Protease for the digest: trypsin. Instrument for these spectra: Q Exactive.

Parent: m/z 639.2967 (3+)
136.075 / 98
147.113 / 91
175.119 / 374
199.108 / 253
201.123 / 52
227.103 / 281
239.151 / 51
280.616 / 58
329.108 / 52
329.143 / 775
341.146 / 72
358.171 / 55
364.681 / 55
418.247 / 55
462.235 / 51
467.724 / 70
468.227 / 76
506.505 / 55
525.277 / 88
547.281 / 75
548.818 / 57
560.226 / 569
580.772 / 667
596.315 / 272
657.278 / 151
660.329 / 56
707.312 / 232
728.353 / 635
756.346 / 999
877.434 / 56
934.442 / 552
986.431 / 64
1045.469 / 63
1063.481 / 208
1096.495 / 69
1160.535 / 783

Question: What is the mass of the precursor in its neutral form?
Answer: 1914.868 Da, i.e. (m/z − 1.00728) × 3.

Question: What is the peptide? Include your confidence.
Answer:
  C(+57.02)RNEPVPEGGIC(+57.02)EKDR (prob. 0.99)

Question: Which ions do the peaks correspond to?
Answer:
175.119 → y1
199.108 → int(EP-CO)
227.103 → int(EP)
280.616 → b4++
329.143 → b5++
341.146 → int(NEP)
467.724 → y8++
468.227 → y8++ 13C
547.281 → y4
560.226 → b4
580.772 → y10++
657.278 → b5
707.312 → y5
728.353 → a6
756.346 → b6
934.442 → y8
1045.469 → y9-H2O
1063.481 → y9
1096.495 → b10
1160.535 → y10

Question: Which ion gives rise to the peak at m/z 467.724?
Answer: The peak at m/z 467.724 comes from y8++, that is, the last 8 residues (GGICEKDR), charge 2+.

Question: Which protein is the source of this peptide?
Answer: Signal peptidase I (Pden_0420, A1AZ40), residues 151 to 166.

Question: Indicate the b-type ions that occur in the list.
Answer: b4, b5, b6 and b10.

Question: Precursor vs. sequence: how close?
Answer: Calculated m/z: 639.2965; error: +0.3 ppm.